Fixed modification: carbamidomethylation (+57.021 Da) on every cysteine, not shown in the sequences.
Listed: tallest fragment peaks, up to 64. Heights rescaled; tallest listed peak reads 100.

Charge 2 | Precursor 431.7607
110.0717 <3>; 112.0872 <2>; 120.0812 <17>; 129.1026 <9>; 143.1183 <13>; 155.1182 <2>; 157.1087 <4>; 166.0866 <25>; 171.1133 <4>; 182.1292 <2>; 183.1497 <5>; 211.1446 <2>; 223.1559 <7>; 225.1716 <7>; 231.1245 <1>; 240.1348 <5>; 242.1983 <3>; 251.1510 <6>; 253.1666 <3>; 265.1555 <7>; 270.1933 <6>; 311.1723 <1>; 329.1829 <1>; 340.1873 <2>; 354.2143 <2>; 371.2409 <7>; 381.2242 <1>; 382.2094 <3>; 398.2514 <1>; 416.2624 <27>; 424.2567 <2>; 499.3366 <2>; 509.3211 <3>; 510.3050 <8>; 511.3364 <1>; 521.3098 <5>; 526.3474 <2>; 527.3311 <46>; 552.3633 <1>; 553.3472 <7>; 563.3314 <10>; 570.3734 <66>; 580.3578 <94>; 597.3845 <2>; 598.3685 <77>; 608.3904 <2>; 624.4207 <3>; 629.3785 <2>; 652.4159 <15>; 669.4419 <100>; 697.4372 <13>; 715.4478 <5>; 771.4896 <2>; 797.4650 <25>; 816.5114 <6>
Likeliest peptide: RIEKAVF, probability 98%
Elemental formula: C40H67N11O10
Bonds covered: 4 of 6
Peptide ends: one end was not made by the enzyme
Assigned peaks:
  166.0866 y1
  265.1555 y2
  270.1933 b2
  527.3311 b4
  598.3685 b5
  697.4372 b6
  253.1666 b2-NH3
  381.2242 b3-H2O
  382.2094 b3-NH3
  509.3211 b4-H2O
  510.3050 b4-NH3
  580.3578 b5-H2O
  242.1983 a2
  371.2409 a3
  499.3366 a4
  570.3734 a5
  669.4419 a6
  143.1183 int(AV-CO)
  171.1133 int(AV)
  311.1723 int(EKA-H2O)
  329.1829 int(EKA)
  112.0872 R-NH3 immonium
  120.0812 F immonium

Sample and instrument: The sample was prepared from Caenorhabditis elegans. Experimental condition: strain: syp-4::ha(ie29); gfp::cosa-1(meIs8); genotype: HA-tagged SYP-4, GFP-tagged COSA-1; material: meiotic nuclei from germline; time: young adult (48 hours after L1); medium: peptone-enriched nematode growth medium with E. coli OP50; treatment: bait: anti-HA antibody (SYP-4::HA); extract: anti-HA immunoprecipitation, in-gel digestion. Cleavage enzyme: chymotrypsin.